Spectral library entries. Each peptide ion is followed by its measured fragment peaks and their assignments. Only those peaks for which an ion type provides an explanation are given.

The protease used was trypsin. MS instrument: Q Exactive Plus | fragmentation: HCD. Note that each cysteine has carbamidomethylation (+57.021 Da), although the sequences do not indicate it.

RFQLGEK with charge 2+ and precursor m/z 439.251
84.045, 13% = imm. E-H2O; 84.081, 76% = imm. K-NH3; 86.097, 95% = imm. L/I; 101.071, 8% = imm. Q; 101.108, 4% = imm. K; 102.055, 22% = imm. E; 112.087, 16% = imm. R-NH3; 120.081, 23% = imm. F
129.102, 100% = y1-H2O; 130.086, 55% = y1-NH3; 147.113, 72% = y1; 258.144, 10% = y2-H2O; 276.155, 4% = y2; 287.150, 4% = b2-NH3; 333.179, 6% = y3; 430.246, 11% = prec-H2O(2+)
430.739, 17% = prec-NH3(2+); 432.236, 18% = b3; 517.324, 11% = a4; 545.317, 7% = b4; 574.343, 5% = a5; 602.341, 23% = b5; 703.388, 20% = a6; 731.383, 23% = b6
Confidence in the match: fairly confident, 90%

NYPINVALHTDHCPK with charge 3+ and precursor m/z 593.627
129.102, 28% = y1-H2O; 130.086, 9% = y1-NH3; 136.075, 65% = imm. Y; 147.112, 17% = y1; 226.154, 7% = y2-H2O; 244.164, 24% = y2; 250.118, 100% = a2; 278.112, 7% = b2
285.156, 8% = int(NVA); 325.186, 23% = int(PIN); 404.194, 9% = y3; 424.256, 8% = int(PINV); 447.697, 4% = y7(2+); 501.257, 11% = y13(3+); 514.173, 4% = int(TDHC); 530.755, 3% = y9-H2O(2+)
539.758, 8% = y9(2+); 541.252, 15% = y4; 587.620, 4% = prec-H2O(3+); 589.297, 5% = y10(2+); 637.303, 6% = y11-H2O(2+); 646.310, 20% = y11(2+); 656.286, 5% = y5; 702.856, 11% = y12(2+)
742.382, 3% = y13-H2O(2+); 742.877, 6% = y13-H2O(2+)+i; 751.378, 27% = y13(2+); 757.324, 14% = y6; 876.383, 4% = y7-H2O; 894.385, 19% = y7; 1007.471, 11% = y8; 1078.505, 17% = y9
1177.581, 4% = y10; 1291.616, 7% = y11
Confidence in the match: confident, 99%